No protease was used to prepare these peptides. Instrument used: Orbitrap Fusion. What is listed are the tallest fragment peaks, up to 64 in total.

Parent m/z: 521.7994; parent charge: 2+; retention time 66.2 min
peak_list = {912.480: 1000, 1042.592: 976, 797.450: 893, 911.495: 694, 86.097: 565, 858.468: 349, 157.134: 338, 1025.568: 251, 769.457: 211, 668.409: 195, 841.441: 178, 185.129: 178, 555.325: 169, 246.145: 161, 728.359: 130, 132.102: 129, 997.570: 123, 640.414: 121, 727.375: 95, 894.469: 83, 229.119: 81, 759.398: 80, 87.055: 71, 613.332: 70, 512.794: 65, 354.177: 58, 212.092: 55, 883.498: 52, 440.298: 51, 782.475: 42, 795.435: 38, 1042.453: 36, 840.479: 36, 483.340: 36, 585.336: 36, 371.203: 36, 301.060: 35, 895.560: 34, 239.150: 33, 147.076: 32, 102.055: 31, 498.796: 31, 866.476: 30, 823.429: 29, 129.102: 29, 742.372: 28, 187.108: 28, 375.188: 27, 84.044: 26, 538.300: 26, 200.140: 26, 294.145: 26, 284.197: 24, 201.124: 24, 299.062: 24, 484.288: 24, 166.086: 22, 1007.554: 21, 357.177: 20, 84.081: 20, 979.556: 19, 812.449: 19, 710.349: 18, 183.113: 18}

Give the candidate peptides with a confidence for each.
AIVRDLENL, probability 99%

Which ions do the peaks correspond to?
imm(E-H2O) 84.044
imm(L/I) 86.097
imm(N) 87.055
imm(E) 102.055
y1 132.102
a2 157.134
b2 185.129
y2-NH3 229.119
y2 246.145
b3 284.197
y3-H2O 357.177
int(VRD) 371.203
y3 375.188
b4 440.298
int(IVRD) 484.288
parent-H2O(2+) 512.794
b5-NH3 538.300
b5 555.325
a6 640.414
b6 668.409
y6-NH3 742.372
y6 759.398
a7 769.457
b7 797.450
y7-NH3 841.441
y7 858.468
a8 883.498
b8-NH3 894.469
b8 911.495
parent 1042.592

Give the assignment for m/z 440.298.
The signal at m/z 440.298 corresponds to b4, namely the first 4 residues (AIVR), charge 1+.